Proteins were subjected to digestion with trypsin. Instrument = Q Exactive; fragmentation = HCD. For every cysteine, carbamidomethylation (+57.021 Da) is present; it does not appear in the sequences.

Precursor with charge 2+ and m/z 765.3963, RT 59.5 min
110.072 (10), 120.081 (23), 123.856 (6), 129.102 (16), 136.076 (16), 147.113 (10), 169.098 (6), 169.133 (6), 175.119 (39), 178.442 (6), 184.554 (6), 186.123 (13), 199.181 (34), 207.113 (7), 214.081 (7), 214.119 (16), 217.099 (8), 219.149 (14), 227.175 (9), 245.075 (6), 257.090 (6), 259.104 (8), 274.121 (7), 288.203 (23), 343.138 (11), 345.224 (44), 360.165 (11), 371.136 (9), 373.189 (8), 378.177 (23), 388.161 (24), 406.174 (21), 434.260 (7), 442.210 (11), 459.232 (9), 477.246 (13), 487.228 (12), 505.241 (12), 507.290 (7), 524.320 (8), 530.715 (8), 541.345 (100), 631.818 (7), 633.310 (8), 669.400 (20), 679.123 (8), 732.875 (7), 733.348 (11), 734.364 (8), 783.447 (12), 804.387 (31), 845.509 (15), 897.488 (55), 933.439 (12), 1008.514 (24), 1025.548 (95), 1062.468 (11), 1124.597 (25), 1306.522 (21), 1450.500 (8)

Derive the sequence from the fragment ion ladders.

Charge 2+ and m/z 765.3963 put the neutral mass of the precursor at 1528.778 Da.

y ions in order from the C-terminus, measured from water plus a proton (19.018):
y1 175.119: +156.101 = R
y2 288.203: +113.084 = L/I
y3 345.224: +57.021 = G
y5 541.345: +196.121 = a gap that could be P + V
y6 669.400: +128.055 = Q
y7 783.447: +114.047 = N
y8 897.488: +114.041 = N
y9 1025.548: +128.060 = Q
Remainder from the last y ion to MH+: 504.24 = residues not identified by this step

b ladder, read from the N-terminal end, beginning with a proton (1.007):
b 259.104: +258.097 = maybe E + E
b 406.174: +147.070 = F
b 505.241: +99.067 = V

That gives (258.097 Da)FVQNNQ(196.121 Da)GLR; these steps do not settle the rest. L is written for L/I.

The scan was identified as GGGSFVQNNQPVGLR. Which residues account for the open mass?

258.097 Da is GGGS, whose residues add up to 258.096.
196.121 Da is PV, whose residues add up to 196.121.
Peptide mass: 1528.775 Da (calculated).

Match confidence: very strong
Peaks accounted for: 120.081: F immonium; 175.119: y1; 259.104: b4; 288.203: y2; 345.224: y3; 378.177: a5; 388.161: b5-H2O; 406.174: b5; 477.246: a6; 487.228: b6-H2O; 505.241: b6; 524.320: y5-NH3; 541.345: y5; 669.400: y6; 783.447: y7; 897.488: y8; 1008.514: y9-NH3; 1025.548: y9